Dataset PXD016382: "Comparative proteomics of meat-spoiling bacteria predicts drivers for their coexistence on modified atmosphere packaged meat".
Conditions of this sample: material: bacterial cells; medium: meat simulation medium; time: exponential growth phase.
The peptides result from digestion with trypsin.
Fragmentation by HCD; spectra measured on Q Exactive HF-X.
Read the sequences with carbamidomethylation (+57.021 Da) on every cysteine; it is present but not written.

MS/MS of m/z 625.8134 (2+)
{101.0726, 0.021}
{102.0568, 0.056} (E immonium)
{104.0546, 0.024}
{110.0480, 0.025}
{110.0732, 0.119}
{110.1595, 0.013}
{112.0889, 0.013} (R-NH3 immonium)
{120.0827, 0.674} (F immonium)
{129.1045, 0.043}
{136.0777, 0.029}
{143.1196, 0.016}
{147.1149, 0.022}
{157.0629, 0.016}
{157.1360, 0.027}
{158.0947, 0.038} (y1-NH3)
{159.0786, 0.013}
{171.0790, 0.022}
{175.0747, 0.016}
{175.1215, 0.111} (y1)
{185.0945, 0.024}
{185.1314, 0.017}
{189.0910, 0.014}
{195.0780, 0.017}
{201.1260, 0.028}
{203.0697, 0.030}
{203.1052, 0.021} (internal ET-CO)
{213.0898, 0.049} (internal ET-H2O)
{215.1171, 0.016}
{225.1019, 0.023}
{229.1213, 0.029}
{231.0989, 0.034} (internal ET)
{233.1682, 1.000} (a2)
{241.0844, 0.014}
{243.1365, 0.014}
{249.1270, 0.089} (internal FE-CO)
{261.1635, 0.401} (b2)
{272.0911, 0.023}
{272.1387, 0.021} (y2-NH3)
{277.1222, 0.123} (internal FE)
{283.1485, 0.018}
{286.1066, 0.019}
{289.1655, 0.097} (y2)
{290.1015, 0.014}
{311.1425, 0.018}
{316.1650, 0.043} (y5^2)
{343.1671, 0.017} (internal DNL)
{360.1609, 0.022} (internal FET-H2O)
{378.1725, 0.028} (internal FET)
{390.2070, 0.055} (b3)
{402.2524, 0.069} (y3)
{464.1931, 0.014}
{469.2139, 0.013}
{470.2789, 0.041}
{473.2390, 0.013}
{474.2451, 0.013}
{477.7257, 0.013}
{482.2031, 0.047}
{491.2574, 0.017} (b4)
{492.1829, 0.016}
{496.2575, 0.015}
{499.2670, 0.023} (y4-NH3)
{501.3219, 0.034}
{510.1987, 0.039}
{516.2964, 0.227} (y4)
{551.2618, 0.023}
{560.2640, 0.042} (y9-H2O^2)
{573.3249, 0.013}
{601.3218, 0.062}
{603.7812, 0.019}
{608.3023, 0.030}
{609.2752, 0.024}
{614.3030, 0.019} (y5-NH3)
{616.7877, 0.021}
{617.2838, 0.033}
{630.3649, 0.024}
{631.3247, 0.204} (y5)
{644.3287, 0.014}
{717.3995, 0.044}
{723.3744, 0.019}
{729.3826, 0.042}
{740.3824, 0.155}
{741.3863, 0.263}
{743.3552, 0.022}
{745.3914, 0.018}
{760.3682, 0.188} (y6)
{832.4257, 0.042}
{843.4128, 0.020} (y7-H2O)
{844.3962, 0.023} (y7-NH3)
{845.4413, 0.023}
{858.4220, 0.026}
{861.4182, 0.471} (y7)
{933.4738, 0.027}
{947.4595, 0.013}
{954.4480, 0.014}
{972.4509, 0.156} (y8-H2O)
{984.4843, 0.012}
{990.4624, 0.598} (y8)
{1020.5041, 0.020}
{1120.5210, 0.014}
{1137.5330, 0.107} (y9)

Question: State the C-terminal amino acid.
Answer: Arginine, R.

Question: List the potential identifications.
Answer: LFETEDNLNR
Confidence: high
Likely co-fragmented peptide: RLEAMQESTDSEVQVR (3+, m/z 626.65): 470.28 [b4], 501.32 [y4], 601.32 [b5], 630.36 [y5], 717.40 [y6], 729.38 [b6], 832.43 [y7], 858.42 [b7], 933.47 [y8], 1020.50 [y9]